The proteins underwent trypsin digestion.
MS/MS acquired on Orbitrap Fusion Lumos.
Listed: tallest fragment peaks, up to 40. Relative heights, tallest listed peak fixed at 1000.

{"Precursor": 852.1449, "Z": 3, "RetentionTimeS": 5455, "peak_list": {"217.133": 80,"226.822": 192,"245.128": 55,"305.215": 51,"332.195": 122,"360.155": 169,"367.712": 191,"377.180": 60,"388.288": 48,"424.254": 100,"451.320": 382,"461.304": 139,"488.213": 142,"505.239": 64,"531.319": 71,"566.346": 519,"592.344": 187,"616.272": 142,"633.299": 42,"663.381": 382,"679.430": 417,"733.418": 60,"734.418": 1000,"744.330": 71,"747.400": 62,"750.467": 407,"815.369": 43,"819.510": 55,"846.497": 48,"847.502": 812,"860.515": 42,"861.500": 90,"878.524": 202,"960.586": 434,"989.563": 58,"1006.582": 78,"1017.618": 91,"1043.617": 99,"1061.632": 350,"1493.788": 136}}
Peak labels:
ion	m/z
b(5)	734.418
b(6)	847.502
y(2)	566.346
b(7)	960.586
y(3)	679.430
y(4)	750.467
b(4)	663.381
y(1)	451.320
b(8)	1061.632
y(5)	878.524
b(3)	592.344
internal PFD	360.155
internal PFDQQ	616.272
internal PFDQ	488.213
b(2)	461.304
y(10)	1493.788
b(8)-H2O	1043.617
y(5)-NH3	861.500
internal PF-CO	217.133
y(6)	1006.582
internal PFDQQQ	744.330
y(10)++	747.400
y(6)-NH3	989.563
a(6)	819.510
internal PF	245.128
tag ion	305.215
y(5)-H2O	860.515
Assignment: (+304.21)-GVMAALLTPFDQQQALDK(+304.21), very strong
Molecular formula: C102[13C]14H190N24[15N]4O33S; Calculated monoisotopic mass: 2553.4122 Da; Mass error: +0.3 ppm; Cleavages seen: 13 of 17; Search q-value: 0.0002; Precursor neutral mass: 2553.413 Da; Order not shown by the fragments: G1-V2, P9-Q12